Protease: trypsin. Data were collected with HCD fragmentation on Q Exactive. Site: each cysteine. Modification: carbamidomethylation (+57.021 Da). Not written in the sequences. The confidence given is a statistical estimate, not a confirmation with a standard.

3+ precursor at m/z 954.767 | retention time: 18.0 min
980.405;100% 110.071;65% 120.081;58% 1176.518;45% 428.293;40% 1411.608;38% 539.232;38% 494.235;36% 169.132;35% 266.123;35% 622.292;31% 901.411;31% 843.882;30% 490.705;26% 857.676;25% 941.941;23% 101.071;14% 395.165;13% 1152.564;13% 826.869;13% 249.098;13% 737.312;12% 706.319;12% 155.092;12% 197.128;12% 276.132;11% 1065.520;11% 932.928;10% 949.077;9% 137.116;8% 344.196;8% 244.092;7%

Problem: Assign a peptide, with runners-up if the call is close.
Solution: HQEVQDQDPVFQGSDSSGYQSDHK[Label:13C(6)15N(2)]K[Label:13C(6)15N(2)] (prob. 99%)

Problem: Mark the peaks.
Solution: 428.293 = y3+ | 1065.520 = y9+ | 1152.564 = y10+ | 706.319 = y13++ | 843.882 = y15++ | 941.941 = y17++ | 266.123 = b2+ | 395.165 = b3+ | 494.235 = b4+ | 622.292 = b5+ | 737.312 = b6+ | 980.405 = b8+ | 490.705 = b8++ | 539.232 = b9++ | 1176.518 = b10+ | 137.116 = y1-H2O+ | 932.928 = y17-H2O++ | 249.098 = b2-NH3+ | 949.077 = prec-NH3+++ | 169.132 = int(PV-CO) | 197.128 = int(PV) | 244.092 = int(QD) | 276.132 = int(FQ) | 344.196 = int(PVF) | 101.071 = imm Q | 110.071 = imm H | 120.081 = imm F

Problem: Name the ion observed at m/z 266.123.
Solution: m/z 266.123 is labelled b2+, which refers to the first 2 residues (HQ), charge 1+.

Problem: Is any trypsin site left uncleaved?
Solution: Missed sites: 0.

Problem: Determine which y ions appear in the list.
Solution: y3, y9, y10, y13, y15 and y17.